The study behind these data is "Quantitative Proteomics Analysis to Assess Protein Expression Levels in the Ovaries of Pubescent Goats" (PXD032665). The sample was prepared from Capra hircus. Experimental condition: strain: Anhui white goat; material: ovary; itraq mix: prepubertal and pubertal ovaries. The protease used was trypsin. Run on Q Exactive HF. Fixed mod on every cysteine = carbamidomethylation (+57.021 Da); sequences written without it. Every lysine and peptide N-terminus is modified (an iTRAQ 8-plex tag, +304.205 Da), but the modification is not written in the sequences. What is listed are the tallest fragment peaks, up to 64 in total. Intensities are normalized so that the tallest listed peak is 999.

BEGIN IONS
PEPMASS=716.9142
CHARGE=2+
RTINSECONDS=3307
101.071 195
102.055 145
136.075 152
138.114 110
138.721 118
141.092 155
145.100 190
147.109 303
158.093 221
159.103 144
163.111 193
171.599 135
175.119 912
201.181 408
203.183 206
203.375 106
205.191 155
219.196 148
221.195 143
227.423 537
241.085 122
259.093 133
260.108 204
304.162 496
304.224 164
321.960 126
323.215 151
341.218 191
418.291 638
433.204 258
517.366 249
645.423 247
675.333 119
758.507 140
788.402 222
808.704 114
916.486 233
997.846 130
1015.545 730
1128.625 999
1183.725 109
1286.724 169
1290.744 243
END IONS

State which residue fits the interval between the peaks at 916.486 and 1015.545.
Delta = 99.059; match: valine (V) (residue mass 99.068).

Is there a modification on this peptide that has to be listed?
No modification to report.

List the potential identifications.
LVQLLEEER [99%]

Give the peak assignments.
| m/z | ion |
|---|---|
| 175.119 | y1 +R |
| 304.162 | y2 +E |
| 433.204 | y3 +E |
| 675.333 | y5 +LE |
| 788.402 | y6 +L |
| 916.486 | y7 +Q |
| 1015.545 | y8 +V |
| 418.291 | b1 +L |
| 517.366 | b2 +V |
| 645.423 | b3 +Q |
| 758.507 | b4 +L |
| 158.093 | y1-NH3 |
| 259.093 | internal EE |
| 341.218 | internal VQL |
| 101.071 | immonium Q |
| 102.055 | immonium E |

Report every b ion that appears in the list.
b1, b2, b3 and b4.